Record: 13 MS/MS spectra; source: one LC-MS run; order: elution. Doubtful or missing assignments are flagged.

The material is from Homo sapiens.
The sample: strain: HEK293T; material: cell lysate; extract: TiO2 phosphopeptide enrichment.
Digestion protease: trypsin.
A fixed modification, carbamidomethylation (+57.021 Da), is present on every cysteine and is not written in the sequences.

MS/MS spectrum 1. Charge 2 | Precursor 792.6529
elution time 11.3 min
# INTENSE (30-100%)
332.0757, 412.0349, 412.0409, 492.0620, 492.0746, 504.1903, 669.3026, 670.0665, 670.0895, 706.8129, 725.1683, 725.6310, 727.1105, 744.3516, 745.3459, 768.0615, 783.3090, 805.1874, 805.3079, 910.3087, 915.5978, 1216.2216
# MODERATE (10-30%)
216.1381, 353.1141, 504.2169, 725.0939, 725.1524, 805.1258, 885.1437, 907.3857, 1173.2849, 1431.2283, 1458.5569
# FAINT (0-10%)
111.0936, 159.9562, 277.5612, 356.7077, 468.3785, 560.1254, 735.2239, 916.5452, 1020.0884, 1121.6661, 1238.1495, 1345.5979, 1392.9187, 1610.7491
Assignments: -
Proposed peptides: not identified
Observed mass: 1583.291 Da

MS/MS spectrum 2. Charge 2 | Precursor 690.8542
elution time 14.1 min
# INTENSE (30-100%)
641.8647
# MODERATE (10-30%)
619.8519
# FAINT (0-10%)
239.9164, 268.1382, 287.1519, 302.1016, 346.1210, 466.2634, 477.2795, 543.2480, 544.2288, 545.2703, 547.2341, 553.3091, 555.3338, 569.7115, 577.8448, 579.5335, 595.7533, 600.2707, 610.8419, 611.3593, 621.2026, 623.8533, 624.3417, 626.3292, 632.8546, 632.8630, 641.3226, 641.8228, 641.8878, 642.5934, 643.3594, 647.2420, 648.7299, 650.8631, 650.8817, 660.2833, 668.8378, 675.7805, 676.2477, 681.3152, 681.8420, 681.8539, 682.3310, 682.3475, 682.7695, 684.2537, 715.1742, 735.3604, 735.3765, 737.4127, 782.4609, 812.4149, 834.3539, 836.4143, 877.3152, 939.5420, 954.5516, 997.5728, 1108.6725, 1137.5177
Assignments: -
Proposed peptides: none found
Observed mass: 1379.694 Da

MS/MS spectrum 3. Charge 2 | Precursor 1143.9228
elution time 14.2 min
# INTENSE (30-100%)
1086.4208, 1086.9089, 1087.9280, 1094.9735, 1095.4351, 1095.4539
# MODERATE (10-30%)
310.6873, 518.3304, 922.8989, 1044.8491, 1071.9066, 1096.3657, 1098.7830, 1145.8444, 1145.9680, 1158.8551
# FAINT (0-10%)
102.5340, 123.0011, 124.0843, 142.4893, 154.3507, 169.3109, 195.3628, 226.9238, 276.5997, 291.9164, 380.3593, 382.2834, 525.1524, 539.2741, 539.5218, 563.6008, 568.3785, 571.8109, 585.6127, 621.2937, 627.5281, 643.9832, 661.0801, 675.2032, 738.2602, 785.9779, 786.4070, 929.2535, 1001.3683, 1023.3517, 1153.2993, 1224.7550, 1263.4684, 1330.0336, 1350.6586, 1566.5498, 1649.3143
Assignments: -
Proposed peptides: unassigned
Observed mass: 2285.831 Da

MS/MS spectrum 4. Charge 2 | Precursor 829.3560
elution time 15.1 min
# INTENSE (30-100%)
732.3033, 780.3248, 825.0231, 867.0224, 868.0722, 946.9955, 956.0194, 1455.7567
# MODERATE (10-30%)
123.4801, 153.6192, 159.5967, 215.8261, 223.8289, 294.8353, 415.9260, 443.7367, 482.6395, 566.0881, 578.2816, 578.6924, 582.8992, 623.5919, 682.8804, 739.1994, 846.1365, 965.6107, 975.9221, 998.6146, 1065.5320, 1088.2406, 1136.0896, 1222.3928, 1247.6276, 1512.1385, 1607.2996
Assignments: -
Proposed peptides: unknown
Observed mass: 1656.697 Da

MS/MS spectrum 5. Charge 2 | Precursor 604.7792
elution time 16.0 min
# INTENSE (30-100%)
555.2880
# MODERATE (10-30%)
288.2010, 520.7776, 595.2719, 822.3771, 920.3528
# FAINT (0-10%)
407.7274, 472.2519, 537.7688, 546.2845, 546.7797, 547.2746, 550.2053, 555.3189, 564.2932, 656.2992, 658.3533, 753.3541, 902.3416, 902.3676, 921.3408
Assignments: -
Proposed peptides: not identified
Observed mass: 1207.544 Da

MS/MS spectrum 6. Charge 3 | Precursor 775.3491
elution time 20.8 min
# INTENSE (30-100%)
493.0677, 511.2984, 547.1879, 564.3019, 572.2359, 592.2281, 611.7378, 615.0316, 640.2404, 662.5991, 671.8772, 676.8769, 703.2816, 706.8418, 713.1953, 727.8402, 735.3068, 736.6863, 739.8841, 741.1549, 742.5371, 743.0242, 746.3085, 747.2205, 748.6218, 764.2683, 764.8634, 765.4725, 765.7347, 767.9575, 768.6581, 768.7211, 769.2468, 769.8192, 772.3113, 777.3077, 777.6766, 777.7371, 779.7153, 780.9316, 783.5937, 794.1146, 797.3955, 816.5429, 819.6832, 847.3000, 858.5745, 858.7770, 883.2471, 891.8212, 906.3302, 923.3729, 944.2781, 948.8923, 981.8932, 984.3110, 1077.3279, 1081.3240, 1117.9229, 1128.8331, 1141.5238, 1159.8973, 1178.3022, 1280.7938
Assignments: -
Proposed peptides: no confident match
Observed mass: 2323.025 Da

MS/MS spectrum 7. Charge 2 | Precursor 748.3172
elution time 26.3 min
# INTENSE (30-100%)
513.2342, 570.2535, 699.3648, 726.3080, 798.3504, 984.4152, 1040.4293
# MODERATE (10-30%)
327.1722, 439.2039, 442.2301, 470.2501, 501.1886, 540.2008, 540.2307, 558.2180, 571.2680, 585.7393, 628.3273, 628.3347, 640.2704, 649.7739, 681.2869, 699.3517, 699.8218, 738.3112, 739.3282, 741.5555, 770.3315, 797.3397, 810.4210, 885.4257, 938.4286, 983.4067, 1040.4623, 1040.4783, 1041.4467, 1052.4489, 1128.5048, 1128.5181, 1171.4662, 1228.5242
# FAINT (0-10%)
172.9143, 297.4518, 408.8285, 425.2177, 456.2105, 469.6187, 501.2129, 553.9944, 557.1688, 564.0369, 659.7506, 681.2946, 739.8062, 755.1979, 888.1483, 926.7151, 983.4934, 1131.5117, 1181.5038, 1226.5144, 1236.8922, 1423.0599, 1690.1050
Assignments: -
Proposed peptides: unknown
Observed mass: 1494.620 Da

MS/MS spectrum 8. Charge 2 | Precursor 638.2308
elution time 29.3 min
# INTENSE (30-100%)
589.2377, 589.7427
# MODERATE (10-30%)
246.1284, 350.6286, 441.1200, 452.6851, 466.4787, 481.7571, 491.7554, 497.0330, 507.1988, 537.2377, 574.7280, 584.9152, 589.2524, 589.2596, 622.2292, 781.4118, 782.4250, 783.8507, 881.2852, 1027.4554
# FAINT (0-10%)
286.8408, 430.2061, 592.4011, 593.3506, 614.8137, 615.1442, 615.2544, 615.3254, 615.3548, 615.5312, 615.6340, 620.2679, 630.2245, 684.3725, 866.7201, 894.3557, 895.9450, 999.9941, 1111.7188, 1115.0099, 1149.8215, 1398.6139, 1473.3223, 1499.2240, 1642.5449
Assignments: -
Proposed peptides: unidentified
Observed mass: 1274.447 Da

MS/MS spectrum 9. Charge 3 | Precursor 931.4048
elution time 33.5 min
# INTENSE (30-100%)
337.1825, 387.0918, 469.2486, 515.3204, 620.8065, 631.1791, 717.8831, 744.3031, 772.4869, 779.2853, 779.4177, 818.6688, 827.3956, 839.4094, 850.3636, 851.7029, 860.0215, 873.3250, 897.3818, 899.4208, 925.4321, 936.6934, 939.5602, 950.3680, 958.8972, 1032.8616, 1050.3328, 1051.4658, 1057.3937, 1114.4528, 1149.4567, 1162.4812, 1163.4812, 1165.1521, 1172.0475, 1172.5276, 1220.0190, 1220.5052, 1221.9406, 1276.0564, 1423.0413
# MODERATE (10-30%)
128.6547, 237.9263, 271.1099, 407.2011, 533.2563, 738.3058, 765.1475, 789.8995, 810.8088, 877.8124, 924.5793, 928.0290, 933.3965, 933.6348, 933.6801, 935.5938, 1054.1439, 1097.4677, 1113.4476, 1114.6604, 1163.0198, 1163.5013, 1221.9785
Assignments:
m/z 337.1825: b4-H2O+
m/z 469.2486: b5+
m/z 950.3680: y15++
m/z 1051.4658: b19-H2O++
m/z 1162.4812: y19++
m/z 1276.0564: y21++
Proposed peptides:
1. GPSLNPVLDY[Phospho]DHGSRSQESGYYDR: 0.25
2. GPSLNPVLDYDHGSRSQESGYY[Phospho]DR: 0.15
3. GPSLNPVLDYDHGSRSQESGY[Phospho]YDR: 0.10
4. GPSLNPVLDYDHGSRSQES[Phospho]GYYDR: 0.05
These differ only in where the modification sits.
Observed mass: 2791.193 Da

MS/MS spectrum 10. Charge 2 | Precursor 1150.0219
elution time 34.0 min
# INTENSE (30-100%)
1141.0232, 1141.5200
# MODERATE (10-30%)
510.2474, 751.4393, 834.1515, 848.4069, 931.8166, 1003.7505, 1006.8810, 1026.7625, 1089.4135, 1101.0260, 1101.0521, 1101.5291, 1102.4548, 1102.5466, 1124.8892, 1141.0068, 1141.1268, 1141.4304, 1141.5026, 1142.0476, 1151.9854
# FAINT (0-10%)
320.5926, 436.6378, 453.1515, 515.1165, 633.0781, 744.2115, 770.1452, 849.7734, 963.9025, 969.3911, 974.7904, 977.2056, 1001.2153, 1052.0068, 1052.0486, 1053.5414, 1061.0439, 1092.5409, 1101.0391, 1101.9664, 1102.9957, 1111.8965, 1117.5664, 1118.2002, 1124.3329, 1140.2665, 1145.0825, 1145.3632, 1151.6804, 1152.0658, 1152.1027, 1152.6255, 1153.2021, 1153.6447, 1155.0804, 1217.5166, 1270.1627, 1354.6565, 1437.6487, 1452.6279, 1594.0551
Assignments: -
Proposed peptides: none found
Observed mass: 2298.029 Da

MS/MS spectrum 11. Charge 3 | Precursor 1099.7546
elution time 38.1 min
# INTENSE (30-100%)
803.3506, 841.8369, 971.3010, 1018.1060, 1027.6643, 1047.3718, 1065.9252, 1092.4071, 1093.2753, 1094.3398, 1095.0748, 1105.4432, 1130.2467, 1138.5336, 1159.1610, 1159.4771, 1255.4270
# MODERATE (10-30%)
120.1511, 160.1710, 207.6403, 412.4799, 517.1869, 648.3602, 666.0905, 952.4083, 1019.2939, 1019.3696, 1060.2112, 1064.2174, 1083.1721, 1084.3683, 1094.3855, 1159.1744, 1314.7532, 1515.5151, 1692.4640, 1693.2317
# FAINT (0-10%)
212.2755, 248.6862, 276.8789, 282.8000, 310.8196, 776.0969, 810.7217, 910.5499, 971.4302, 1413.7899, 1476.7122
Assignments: -
Proposed peptides: no reliable match
Observed mass: 3296.242 Da

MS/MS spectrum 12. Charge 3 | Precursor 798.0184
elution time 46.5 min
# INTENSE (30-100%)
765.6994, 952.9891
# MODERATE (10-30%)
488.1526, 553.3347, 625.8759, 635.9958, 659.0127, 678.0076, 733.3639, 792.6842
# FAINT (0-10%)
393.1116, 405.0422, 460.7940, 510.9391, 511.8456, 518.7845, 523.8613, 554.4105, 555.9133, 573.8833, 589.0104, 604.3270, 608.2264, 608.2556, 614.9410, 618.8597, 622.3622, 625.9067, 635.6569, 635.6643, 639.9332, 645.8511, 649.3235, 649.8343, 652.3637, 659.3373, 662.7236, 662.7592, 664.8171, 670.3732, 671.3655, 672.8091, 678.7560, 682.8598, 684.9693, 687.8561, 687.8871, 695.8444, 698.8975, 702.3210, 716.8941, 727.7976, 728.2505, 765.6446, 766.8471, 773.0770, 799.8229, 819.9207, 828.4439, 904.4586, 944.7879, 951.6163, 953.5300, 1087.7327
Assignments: -
Proposed peptides: unknown
Observed mass: 2391.033 Da

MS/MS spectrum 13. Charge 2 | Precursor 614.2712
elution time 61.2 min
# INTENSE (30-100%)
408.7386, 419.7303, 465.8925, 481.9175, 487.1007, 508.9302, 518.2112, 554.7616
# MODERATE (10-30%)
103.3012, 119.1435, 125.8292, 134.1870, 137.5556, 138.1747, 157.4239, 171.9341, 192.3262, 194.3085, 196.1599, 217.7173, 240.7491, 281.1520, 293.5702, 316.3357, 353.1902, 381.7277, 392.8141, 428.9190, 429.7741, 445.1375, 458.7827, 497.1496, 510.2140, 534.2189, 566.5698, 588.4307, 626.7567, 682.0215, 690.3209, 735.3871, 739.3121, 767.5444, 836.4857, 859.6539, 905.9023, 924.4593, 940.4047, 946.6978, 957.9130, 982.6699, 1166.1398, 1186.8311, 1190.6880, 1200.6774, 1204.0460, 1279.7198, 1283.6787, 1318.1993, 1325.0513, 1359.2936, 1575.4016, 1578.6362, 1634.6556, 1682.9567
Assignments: -
Proposed peptides: not identified
Observed mass: 1226.528 Da